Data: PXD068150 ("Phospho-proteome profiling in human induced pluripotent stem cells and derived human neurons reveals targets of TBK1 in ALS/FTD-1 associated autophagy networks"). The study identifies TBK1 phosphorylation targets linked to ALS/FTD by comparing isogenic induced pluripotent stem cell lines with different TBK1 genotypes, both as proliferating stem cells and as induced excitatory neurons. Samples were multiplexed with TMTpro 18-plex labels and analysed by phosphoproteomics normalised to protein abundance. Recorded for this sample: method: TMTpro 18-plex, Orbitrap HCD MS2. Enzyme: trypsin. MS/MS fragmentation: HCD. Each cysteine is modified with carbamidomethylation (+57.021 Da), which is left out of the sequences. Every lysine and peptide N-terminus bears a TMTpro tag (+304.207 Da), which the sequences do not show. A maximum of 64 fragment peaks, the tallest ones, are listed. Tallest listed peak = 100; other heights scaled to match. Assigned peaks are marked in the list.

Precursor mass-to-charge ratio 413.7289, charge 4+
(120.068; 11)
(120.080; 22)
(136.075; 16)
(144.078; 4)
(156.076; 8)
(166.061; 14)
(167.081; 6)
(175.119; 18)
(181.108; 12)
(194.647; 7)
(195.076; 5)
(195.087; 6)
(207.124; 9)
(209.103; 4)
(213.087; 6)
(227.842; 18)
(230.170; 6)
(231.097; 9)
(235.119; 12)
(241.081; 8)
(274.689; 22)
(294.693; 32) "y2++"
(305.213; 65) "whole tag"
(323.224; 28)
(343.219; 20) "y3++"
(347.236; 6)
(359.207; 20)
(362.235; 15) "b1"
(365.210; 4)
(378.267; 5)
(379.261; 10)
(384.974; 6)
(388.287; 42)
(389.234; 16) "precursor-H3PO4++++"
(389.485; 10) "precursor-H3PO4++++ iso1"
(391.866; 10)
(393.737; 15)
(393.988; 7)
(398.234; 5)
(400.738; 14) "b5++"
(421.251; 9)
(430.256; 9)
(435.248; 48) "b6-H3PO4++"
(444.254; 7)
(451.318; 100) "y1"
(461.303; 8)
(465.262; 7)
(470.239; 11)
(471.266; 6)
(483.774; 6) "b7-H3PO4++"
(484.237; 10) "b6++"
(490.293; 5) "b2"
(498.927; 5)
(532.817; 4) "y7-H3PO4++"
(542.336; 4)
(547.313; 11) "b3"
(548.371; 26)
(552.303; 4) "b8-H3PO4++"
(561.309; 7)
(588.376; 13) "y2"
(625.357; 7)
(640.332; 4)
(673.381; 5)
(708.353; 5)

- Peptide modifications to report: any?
  Yes, it has phosphorylation on S6.

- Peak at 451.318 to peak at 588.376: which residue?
  Gap of 137.058 observed, consistent with residue mass 137.059 for histidine (H).

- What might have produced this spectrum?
  1) GQGPRS[Phospho]PHK - 99%

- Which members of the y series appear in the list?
  y1, y2 and y3.

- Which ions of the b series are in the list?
  b1, b2, b3, b5 and b6.

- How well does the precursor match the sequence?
  The m/z should be 413.7286 in theory, so the error is +0.8 ppm.